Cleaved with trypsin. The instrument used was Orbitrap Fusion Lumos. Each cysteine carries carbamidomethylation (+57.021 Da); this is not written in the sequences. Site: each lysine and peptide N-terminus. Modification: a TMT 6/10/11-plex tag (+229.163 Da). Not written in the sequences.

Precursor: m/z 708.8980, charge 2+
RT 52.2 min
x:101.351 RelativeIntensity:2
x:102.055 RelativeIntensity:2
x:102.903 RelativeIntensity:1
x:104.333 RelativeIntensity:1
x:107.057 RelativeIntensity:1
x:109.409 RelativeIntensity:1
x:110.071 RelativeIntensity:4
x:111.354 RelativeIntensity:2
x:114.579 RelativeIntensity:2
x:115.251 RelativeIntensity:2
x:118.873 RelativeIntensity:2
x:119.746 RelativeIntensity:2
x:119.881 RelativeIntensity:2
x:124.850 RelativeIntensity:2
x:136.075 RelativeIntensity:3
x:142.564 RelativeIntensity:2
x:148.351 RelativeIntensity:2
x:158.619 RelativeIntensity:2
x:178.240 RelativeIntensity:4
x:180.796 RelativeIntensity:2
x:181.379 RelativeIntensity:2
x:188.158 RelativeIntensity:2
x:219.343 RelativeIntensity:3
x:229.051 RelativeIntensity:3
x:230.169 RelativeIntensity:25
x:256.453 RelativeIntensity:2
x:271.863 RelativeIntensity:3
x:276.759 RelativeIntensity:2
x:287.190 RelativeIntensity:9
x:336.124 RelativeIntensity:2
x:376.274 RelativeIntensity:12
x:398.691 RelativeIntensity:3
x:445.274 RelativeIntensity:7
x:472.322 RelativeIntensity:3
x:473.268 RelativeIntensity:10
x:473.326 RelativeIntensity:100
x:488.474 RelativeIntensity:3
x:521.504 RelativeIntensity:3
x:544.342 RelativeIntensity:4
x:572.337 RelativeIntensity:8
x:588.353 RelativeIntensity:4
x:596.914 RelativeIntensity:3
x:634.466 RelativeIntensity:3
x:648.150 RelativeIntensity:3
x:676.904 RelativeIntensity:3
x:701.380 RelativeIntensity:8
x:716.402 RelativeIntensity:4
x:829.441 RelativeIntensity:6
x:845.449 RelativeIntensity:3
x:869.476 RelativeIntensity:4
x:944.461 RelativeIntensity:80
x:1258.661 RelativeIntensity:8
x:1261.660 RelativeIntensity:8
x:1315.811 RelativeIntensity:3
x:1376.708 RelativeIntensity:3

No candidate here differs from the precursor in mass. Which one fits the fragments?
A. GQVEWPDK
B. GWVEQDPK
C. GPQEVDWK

B, that is, GWVEQDPK. Matched b and y ions by option: 4 for A, 10 for B and 2 for C.

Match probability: 0.99
Fragment matches:
376.274 → y1+
473.326 → y2+
588.353 → y3+
845.449 → y5+
287.190 → b1+
473.268 → b2+
572.337 → b3+
701.380 → b4+
829.441 → b5+
944.461 → b6+
445.274 → a2+
544.342 → a3+
102.055 → imm. E
230.169 → intact tag